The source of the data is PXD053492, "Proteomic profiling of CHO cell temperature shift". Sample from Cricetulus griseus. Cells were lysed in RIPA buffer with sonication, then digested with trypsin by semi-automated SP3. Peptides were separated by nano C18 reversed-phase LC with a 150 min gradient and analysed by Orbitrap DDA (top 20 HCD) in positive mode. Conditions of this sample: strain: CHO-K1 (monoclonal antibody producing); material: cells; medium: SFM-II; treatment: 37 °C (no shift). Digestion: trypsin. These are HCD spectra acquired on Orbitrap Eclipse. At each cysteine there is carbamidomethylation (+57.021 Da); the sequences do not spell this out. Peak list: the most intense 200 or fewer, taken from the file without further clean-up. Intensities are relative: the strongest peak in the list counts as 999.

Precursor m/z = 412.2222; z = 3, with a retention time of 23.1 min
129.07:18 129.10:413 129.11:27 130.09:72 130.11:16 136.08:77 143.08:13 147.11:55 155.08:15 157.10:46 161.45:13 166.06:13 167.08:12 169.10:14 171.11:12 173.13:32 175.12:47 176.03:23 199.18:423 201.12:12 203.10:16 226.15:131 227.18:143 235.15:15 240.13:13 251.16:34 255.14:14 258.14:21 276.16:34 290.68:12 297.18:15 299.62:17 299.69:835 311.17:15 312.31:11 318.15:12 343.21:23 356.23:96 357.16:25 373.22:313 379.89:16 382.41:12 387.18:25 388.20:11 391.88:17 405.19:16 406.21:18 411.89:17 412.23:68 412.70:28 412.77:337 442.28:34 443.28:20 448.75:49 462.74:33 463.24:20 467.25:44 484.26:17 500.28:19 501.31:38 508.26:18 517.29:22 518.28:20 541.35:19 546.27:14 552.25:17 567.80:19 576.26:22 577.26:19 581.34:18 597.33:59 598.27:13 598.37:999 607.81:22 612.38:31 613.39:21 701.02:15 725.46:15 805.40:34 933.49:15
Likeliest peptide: TTVKESAIEEK (confidence 90%)
Formula: C52H91N13O21; Precursor mass error: -0.4 ppm; Intensity explained: 15%; Bonds covered: 7 of 10; Protein match: Dynactin subunit 2 (Dctn2, A0A9J7F1K3); Residues: 124-134; Observed mass: 1233.645 Da; Order not fixed by the main ion series: E5-A7
Ions assigned: {"129.10": "y1-H2O", "130.09": "y1-NH3", "130.11": "y1-H2O isotope", "147.11": "y1", "203.10": "b2", "258.14": "y2-H2O", "276.16": "y2", "387.18": "y3-H2O", "405.19": "y3", "406.21": "precursor-H2O+++", "467.25": "y8++", "508.26": "y9-NH3++", "518.28": "y4", "805.40": "y7", "933.49": "y8"}